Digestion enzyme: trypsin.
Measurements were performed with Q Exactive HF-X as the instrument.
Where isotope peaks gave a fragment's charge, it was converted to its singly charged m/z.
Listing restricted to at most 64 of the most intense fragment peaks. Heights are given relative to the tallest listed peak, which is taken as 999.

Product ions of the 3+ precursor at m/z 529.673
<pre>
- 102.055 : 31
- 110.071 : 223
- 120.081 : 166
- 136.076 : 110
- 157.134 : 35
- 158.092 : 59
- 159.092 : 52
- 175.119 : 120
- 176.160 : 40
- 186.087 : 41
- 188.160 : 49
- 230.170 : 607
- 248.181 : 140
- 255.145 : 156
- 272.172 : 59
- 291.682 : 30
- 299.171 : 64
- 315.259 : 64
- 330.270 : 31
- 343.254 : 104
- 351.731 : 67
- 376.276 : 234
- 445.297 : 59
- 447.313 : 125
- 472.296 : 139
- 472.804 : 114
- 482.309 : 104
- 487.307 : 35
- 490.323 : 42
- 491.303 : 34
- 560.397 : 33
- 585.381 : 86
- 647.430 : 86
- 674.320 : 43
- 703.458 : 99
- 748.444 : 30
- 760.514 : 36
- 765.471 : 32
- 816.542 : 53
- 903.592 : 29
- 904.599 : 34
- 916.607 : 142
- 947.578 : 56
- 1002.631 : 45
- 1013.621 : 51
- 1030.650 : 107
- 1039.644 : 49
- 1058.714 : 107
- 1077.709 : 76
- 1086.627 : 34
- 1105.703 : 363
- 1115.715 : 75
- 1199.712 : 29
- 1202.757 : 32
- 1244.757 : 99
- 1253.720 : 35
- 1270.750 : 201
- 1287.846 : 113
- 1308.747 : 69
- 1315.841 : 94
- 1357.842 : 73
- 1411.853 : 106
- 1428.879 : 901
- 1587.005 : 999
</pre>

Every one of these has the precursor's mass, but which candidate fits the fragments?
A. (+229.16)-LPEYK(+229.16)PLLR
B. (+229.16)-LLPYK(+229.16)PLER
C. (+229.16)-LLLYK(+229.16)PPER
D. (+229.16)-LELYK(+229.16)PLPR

Answer: D

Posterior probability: 99%
Peaks accounted for: 1587.005 (precursor) | 230.170 (whole tag) | 1105.703 (b5) | 255.145 (y2-NH3) | 472.296 (b2) | 175.119 (y1) | 1287.846 (a7) | 136.076 (imm. Y) | 343.254 (b1) | 482.309 (y4) | 1244.757 (y8) | 1315.841 (b7) | 585.381 (b3) | 1077.709 (a5) | 1115.715 (y7) | 315.259 (a1) | 158.092 (y1-NH3) | 272.172 (y2) | 1002.631 (y6) | 1202.757 (b6) | 102.055 (imm. E) | 748.444 (b4)